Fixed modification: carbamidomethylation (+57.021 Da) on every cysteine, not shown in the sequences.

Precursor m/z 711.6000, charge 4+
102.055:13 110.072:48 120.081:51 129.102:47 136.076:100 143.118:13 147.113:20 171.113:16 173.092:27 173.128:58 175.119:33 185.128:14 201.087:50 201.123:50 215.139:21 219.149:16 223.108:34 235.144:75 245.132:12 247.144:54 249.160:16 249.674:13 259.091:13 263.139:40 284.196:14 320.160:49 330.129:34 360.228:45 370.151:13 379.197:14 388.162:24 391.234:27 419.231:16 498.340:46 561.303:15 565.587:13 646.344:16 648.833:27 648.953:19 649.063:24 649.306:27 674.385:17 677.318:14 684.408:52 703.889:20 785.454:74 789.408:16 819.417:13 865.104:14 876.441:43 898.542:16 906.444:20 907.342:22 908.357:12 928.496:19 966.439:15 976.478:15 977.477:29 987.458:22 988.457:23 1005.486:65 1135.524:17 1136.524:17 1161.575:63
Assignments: 175.119 = y1+ +R; 498.340 = y4+ +PLI; 249.674 = y4++; 684.408 = y6+ +GE; 785.454 = y7+ +T; 898.542 = y8+ +I; 388.162 = b3+ +SYH; 648.953 = b16+++; 370.151 = b3-H2O+; 223.108 = a2+; 102.055 = E immonium; 110.072 = H immonium; 120.081 = F immonium; 136.076 = Y immonium
Likeliest peptide: SYHEEFNPPKEPMKDDITGEPLIR picked at isotope +1
Conf.: fair, 80%
Alternative assignments: SYHEEFN[+0.9840]PPKEPMKDDITGEPLIR (speculative, 5%)
Deamidation and a 13C precursor both add about 1 Da.
Measured neutral mass: 2842.371 Da (M+1 peak)

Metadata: Sample species: Homo sapiens. Sample details: material: prostate tissue, FFPE radical prostatectomy; method: Super-SILAC spike-in standard, Q Exactive; extract: whole cell protein extract, FASP digest, SAX fractionation. The sample was digested using trypsin. Method used for fragmentation: HCD.